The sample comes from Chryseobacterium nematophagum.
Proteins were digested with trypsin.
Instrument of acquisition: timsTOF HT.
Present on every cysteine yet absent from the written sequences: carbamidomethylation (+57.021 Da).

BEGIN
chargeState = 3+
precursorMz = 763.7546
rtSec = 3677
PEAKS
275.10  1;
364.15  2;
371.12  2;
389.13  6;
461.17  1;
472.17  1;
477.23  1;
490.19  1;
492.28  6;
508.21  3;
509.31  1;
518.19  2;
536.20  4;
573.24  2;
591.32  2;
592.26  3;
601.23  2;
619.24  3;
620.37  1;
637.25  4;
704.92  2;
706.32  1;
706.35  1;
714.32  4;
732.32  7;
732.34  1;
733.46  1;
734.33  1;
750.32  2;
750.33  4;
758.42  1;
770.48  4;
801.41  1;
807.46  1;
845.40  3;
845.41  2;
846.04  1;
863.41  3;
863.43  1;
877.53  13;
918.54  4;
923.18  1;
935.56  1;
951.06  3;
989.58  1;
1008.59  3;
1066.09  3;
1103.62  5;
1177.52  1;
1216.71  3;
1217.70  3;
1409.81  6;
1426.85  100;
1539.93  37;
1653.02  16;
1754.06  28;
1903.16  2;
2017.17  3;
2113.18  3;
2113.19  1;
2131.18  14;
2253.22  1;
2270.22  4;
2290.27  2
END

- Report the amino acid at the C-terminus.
  It is lysine (K).

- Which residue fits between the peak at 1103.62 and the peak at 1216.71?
  gap=113.09; residue=leucine or isoleucine (L/I); residue mass=113.08

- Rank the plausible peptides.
  SADDFTLIPIINAGGALKPFTK (secure, 99%)

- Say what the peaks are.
  364.15 [internal DFT]; 371.12 [b4-H2O]; 389.13 [b4]; 492.28 [y4]; 508.21 [a5]; 509.31 [internal PIINA]; 518.19 [b5-H2O]; 536.20 [b5]; 619.24 [b6-H2O]; 620.37 [y5]; 637.25 [b6]; 704.92 [y14-H2O++]; 732.32 [b7-H2O]; 733.46 [y6]; 750.33 [b7]; 845.40 [b8-H2O]; 863.41 [b8]; 877.53 [y17++]; 918.54 [y9]; 951.06 [y18++]; 989.58 [y10]; 1008.59 [y19++]; 1066.09 [y20++]; 1103.62 [y11]; 1216.71 [y12]; 1409.81 [y14-NH3]; 1426.85 [y14]; 1539.93 [y15]; 1653.02 [y16]; 1754.06 [y17]; 2113.18 [y20-H2O]; 2131.18 [y20]

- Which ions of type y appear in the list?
  y4, y5, y6, y9, y10, y11, y12, y14, y15, y16, y17, y18, y19 and y20.